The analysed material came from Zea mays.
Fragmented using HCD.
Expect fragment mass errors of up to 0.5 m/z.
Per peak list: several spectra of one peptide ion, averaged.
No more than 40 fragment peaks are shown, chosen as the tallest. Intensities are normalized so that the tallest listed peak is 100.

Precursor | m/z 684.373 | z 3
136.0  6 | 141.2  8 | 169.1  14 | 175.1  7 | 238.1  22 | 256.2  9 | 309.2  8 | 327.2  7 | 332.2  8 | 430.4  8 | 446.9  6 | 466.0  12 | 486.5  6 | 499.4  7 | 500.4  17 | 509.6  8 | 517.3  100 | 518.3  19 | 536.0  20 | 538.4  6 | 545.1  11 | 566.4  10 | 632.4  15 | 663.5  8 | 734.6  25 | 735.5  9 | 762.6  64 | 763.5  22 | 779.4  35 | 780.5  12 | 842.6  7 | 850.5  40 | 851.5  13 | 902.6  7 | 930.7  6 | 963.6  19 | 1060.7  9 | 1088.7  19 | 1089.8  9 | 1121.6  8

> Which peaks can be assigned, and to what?
175.1: y1 +R, 517.3: y5, 632.4: y6 +D, 779.4: y7 +F, 850.5: y8 +A, 963.6: y9 +L, 1121.6: y11 +SA, 566.4: b6, 663.5: b7 +P, 332.2: b7 2+, 762.6: b8 +V, 430.4: b9 2+ +P, 930.7: b10 +A, 466.0: b10 2+, 1088.7: b12 +SA, 545.1: b12 2+, 499.4: y5-H2O, 842.6: b9-NH3, 536.0: b12-H2O 2+, 538.4: a6, 734.6: a8 or y15-H2O 2+, 518.3: y5 M+1, 763.5: b8 M+1, 780.5: y7 M+1, 851.5: y8 M+1, 1089.8: b12 M+1

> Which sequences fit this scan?
VGGRPVPVPASALAFDPTSGR
Chance of being right: 99%